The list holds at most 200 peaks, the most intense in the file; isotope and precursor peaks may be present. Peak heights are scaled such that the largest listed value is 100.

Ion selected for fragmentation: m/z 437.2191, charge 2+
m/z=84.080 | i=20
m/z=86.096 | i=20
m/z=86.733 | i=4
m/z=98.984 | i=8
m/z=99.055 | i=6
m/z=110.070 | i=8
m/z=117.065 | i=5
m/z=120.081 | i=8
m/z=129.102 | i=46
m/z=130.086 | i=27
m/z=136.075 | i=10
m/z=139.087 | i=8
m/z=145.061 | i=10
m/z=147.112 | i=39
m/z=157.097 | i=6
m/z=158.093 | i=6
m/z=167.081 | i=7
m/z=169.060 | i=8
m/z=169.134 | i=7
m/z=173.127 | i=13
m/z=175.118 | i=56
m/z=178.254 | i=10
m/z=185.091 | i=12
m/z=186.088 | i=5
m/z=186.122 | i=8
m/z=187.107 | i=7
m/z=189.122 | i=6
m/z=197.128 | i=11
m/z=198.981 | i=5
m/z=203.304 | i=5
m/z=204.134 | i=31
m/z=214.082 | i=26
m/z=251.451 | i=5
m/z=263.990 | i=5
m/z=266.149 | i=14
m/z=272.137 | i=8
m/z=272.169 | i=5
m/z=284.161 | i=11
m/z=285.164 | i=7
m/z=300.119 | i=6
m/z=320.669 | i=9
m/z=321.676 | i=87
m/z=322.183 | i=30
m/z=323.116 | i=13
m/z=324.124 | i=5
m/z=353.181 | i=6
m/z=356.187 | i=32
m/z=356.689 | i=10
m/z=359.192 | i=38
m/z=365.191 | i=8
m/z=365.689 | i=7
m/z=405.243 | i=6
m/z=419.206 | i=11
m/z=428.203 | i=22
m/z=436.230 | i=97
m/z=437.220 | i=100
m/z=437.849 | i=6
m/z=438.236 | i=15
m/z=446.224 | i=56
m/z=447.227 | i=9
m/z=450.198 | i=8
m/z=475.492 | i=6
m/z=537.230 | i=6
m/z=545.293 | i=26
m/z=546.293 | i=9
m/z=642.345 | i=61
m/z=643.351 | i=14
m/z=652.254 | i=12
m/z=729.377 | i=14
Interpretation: GSSPVSPDK - very high, 99%
PTMs: none
Calculated monoisotopic mass: 872.4240 Da
Precursor mass error: -0.4 ppm
Intensity explained: 59%
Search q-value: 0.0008
Stretches of unproven order: G1-S2, P7-D8
Assignments: 147.112 y1 | 359.192 y3 | 446.224 y4 | 545.293 y5 | 642.345 y6 | 321.676 y6(2+) | 729.377 y7 | 365.191 y7(2+) | 145.061 b2 | 129.102 y1-18 | 130.086 y1-17 | 356.187 y7-18(2+) | 214.082 b3-18 | 117.065 a2 | 437.220 parent(2+) | 157.097 int. SP-28 | 167.081 int. SP-18 | 169.134 int. PV-28 | 185.091 int. SP | 187.107 int. VS | 197.128 int. PV | 266.149 int. SPV-18 | 284.161 int. SPV | 300.119 int. SPD | 84.080 imm. K-17 | 356.689 y7-18(2+)+i | 365.689 y7(2+)+i | 447.227 y4+i | 546.293 y5+i | 643.351 y6+i

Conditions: Recorded for this sample: organism: Saccharomyces cerevisiae. Digestion enzyme: trypsin. Spectra were acquired by HCD fragmentation.